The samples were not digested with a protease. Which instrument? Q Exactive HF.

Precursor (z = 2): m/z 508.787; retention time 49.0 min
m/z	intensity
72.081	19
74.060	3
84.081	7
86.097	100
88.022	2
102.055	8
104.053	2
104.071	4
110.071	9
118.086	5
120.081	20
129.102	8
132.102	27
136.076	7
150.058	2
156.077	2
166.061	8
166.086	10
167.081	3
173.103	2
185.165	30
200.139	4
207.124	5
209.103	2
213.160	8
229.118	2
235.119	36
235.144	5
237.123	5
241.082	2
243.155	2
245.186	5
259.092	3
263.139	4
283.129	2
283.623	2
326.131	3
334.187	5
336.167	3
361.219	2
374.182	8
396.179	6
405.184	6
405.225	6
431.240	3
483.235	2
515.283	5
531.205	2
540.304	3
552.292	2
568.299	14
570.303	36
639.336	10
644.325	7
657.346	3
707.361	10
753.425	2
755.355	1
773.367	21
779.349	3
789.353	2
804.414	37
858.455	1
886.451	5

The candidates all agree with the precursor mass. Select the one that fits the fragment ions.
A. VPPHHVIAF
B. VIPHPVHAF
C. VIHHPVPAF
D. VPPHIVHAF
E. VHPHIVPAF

Answer: B
For the b and y ions, the match counts are 5 for A, 7 for B, 5 for C, 4 for D and 3 for E.

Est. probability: 99%
Marked peaks:
  166.086 y1
  237.123 y2
  374.182 y3
  570.303 y5
  707.361 y6
  804.414 y7
  213.160 b2
  185.165 a2
  207.124 internal PH-CO
  209.103 internal HA
  235.119 internal PH
  334.187 internal HPV
  405.225 internal PVHA
  431.240 internal PHPV
  568.299 internal PHPVH
  639.336 internal PHPVHA
  72.081 imm. V
  86.097 imm. L/I
  110.071 imm. H
  120.081 imm. F